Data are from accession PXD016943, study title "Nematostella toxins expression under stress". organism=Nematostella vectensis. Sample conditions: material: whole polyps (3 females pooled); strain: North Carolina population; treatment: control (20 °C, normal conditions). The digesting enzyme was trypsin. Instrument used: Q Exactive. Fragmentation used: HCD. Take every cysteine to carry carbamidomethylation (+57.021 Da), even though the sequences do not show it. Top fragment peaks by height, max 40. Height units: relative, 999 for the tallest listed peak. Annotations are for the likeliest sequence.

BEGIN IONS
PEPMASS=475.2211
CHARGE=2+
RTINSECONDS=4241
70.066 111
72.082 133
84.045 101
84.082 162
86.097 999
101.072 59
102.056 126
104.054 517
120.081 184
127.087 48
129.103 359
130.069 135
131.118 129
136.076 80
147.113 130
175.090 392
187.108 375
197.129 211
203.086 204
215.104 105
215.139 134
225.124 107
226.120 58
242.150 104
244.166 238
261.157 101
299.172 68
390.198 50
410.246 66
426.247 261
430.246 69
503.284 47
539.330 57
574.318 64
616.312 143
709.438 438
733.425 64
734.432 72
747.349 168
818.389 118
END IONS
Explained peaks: 147.113 = y1, 244.166 = y2, 430.246 = y3, 616.312 = y5, 747.349 = y6, 818.389 = y7, 203.086 = b2, 129.103 = y1-H2O, 175.090 = a2, 70.066 = Imm-P, 84.045 = Imm-E-H2O, 84.082 = Imm-K-NH3, 102.056 = Imm-E, 104.054 = Imm-M
ID: MAMGEWPK - 99%
Elemental formula: C42H64N10O11S2 | Monoisotopic mass: 948.4197 Da | Error: +8.3 ppm | Backbone bonds with an ion: 6 of 7 | Source protein: Glutathione transferase (NEMVEDRAFT_v1g162659, A7RTW9) | Position in protein: 34-41 | Taxon: Nematostella vectensis | Measured neutral mass: 948.428 Da | Stretches of unproven order: G4-E5